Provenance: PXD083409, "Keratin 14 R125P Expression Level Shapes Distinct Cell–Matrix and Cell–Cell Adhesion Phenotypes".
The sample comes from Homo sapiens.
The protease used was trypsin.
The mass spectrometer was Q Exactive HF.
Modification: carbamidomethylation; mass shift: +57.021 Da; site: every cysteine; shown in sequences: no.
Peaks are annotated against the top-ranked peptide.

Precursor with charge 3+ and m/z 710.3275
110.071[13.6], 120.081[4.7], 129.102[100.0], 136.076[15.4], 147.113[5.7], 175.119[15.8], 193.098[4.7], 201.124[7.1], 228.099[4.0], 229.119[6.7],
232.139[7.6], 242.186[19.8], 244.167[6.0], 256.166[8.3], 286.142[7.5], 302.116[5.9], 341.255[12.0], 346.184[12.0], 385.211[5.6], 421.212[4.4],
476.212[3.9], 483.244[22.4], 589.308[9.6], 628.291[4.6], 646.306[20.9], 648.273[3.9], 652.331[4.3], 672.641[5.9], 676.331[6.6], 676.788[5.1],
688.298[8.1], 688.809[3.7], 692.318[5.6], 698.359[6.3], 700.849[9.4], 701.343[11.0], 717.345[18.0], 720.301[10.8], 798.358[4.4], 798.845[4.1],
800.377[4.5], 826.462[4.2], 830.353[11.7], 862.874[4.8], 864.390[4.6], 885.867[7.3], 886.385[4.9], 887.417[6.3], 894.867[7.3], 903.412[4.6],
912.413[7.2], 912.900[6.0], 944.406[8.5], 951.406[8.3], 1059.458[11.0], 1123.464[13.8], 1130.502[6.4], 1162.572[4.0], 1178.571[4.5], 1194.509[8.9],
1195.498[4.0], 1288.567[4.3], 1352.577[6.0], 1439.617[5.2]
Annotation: 175.119 [y1], 232.139 [y2], 346.184 [y3], 483.244 [y4], 646.306 [y5], 717.345 [y6], 864.390 [y7], 951.406 [y8], 476.212 [y8²⁺], 1123.464 [y10], 1194.509 [y11], 648.273 [y12²⁺], 1352.577 [y13], 676.788 [y13²⁺], 1439.617 [y14], 720.301 [y14²⁺], 830.353 [y16²⁺], 894.867 [y17²⁺], 944.406 [y18²⁺], 242.186 [b2], 341.255 [b3], 1178.571 [b12], 800.377 [y7-CH4SO], 887.417 [y8-CH4SO], 1059.458 [y10-CH4SO], 1130.502 [y11-CH4SO], 1288.567 [y13-CH4SO], 862.874 [y17-CH4SO²⁺], 885.867 [y17-H2O²⁺], 201.124 [internal VE-CO], 229.119 [internal VE], 286.142 [internal VEG], 110.071 [H immonium], 136.076 [Y immonium]
Top hit: LKVEGYSGTAGDSM[Oxidation]AYHNGR
How sure: confident
Modifications: oxidation on M14; Elemental formula: C89H137N27O32S; Monoisotopic mass: 2127.9644 Da; Backbone bonds with an ion: 16 of 19; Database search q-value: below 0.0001; From protein: Tenascin (TNC, P24821); Position in protein: 2101-2120